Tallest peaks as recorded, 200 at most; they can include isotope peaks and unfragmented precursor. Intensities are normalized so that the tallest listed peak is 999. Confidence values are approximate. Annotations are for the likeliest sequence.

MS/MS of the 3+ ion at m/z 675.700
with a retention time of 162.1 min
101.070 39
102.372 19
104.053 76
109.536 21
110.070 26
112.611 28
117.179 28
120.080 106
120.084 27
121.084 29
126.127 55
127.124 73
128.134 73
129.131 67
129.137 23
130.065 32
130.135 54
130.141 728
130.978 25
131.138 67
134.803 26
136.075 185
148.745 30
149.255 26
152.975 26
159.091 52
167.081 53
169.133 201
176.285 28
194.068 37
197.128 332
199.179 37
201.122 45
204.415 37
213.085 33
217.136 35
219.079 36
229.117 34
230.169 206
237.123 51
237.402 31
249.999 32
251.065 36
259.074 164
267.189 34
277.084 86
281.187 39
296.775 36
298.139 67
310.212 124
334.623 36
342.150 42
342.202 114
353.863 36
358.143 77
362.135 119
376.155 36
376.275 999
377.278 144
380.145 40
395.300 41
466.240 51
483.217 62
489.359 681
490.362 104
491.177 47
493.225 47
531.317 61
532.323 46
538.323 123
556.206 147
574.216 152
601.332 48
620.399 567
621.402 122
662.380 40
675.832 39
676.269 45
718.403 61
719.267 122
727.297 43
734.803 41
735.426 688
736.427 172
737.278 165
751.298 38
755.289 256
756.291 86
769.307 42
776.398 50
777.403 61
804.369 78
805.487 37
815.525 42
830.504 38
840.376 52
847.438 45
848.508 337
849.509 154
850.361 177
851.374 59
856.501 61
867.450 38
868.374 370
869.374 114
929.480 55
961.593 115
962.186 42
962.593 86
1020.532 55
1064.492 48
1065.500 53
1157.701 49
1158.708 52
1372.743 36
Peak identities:
104.053 → Imm-M
126.127 → reporter
127.124 → reporter
128.134 → reporter
129.131 → reporter
129.137 → reporter
130.135 → reporter
130.141 → reporter
131.138 → reporter
136.075 → Imm-Y
169.133 → int(PV-28)
197.128 → int(PV)
201.122 → int(LD-28)
213.085 → b2-64
229.117 → int(LD)
230.169 → cleaved tag
259.074 → b2-18
277.084 → b2
310.212 → int(LPV)
342.202 → int(ILD)
358.143 → b3-18
362.135 → int(M(ox)VD)
376.155 → b3
376.275 → y1
377.278 → y1 13C
380.145 → int(DTY)
489.359 → y2
490.362 → y2 13C
491.177 → b4
493.225 → int(DTYL)
538.323 → int(PVILD)
574.216 → b5-18
620.399 → y3
621.402 → y3 13C
718.403 → y4-17
727.297 → a6
735.426 → y4
736.427 → y4 13C
737.278 → b6-18
755.289 → b6
756.291 → b6 13C
830.504 → y5-18
840.376 → a7
848.508 → y5
849.509 → y5 13C
850.361 → b7-18
868.374 → b7
869.374 → b7 13C
961.593 → y6
962.593 → y6 13C
1064.492 → b9
1065.500 → b9 13C
Call: EM(ox)VDTYLPVILDMIK(tmt)
How sure: 99%
Modifications: oxidation on M2 and a TMT 6/10/11-plex tag on K15
Monoisotopic mass: 2024.0777 Da
Intensity explained: 76%
Cleavages seen: 11 of 14
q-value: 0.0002
From protein: Prosaposin (PSAP, A0ABI7YHN0)
Residues: 155-169
Organism: Felis catus
Measured neutral mass: 2024.078 Da
Residues the ladder does not order: E1-M2, T5-Y6, P8-V9

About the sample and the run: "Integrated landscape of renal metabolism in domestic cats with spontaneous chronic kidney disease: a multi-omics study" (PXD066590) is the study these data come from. Source species: Felis catus. Sample conditions: material: kidney cortex. Proteins were cut into peptides with trypsin. The data come from Orbitrap Fusion Lumos.